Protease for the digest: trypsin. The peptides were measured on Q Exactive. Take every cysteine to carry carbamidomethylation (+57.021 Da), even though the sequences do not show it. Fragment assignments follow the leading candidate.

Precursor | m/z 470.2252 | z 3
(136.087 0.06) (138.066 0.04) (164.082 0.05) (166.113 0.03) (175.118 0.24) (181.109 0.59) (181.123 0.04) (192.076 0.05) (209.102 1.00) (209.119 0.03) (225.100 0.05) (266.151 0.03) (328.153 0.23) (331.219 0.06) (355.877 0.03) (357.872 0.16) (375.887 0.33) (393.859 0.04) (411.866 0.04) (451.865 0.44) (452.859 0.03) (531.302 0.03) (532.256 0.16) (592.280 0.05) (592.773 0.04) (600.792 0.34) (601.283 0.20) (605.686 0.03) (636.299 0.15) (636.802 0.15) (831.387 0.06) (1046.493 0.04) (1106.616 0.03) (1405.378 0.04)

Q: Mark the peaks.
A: 166.11 -> y2++; 175.12 -> y1; 181.11 -> a2; 209.10 -> b2; 266.15 -> y4++; 328.15 -> b3-H2O; 331.22 -> y2; 531.30 -> y4; 532.26 -> y9++; 592.28 -> y10-NH3++; 600.79 -> y10++; 636.30 -> y11++; 636.80 -> y11++ M+1; 831.39 -> y7-NH3; 1046.49 -> y9-NH3

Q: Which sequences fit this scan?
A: HAHSQSTEAERR
P(correct): 99%
Next best: none